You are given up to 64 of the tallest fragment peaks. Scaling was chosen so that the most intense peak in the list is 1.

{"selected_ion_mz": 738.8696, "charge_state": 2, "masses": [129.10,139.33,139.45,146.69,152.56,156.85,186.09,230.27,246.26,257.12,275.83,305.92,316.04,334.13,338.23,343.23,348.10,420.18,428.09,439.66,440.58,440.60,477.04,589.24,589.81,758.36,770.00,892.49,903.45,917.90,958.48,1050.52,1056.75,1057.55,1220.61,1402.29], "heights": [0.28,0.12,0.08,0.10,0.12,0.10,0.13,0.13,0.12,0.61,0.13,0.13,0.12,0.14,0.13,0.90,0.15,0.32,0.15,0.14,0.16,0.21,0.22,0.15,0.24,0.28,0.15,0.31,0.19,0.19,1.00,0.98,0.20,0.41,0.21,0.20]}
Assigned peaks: 343.23 y(3); 758.36 y(7); 958.48 y(9); 1057.55 y(10); 1220.61 y(11); 257.12 b(3); 420.18 b(4); 129.10 y(1)-H2O; 186.09 int. GQ
Candidate: AGQYVSLNEGDPVK, probability 0.90
Theoretical neutral mass: 1475.7256 Da
Mass error: -0.7 ppm
Backbone bonds with an ion: 5 of 13
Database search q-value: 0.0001
Measured neutral mass: 1475.725 Da

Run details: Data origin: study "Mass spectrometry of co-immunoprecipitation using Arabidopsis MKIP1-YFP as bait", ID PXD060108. The sample was taken from Arabidopsis thaliana. Experimental condition: strain: Col-0; extract: anti-YFP co-immunoprecipitate. Proteolytic enzyme: trypsin. The mass spectrometer used for acquisition was Q Exactive. Note that fragments of known charge are reported as if singly charged.